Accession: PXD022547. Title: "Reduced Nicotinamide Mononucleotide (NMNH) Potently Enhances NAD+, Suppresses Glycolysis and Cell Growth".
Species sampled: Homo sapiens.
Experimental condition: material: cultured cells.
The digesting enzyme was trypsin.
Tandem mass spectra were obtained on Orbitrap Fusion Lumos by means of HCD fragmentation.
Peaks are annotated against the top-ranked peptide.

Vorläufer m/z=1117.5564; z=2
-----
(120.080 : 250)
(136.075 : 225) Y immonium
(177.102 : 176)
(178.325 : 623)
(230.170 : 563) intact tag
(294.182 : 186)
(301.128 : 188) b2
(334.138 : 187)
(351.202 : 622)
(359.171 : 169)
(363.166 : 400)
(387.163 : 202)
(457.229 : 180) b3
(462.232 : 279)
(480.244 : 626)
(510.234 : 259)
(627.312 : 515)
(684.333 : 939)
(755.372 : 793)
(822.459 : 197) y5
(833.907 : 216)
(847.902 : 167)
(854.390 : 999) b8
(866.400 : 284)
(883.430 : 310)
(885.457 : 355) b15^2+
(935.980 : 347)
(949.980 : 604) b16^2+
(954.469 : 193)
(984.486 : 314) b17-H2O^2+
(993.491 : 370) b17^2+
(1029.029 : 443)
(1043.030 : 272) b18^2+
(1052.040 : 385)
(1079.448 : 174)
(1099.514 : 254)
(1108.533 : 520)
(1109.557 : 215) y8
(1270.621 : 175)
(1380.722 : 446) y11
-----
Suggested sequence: HYRGPAGDATVASEK[+229.1629]ESVM, almost certain, 99%
Mods: a TMT 6/10/11-plex tag on K15; Formula: C92[13C]4H153N26[15N]O32S; Monoisotopic mass: 2233.1000 Da; Precursor error: -0.8 ppm; Matched intensity: 34%; Backbone bonds with an ion: 9 of 18; Protein match: Neutral amino acid transporter B(0) (SLC1A5, Q15758); Residues: 523-541; Taxon: Homo sapiens; Neutral mass: 2233.098 Da; Order taken from the database: H1-Y2, G4-D8, A9-V11, A12-E14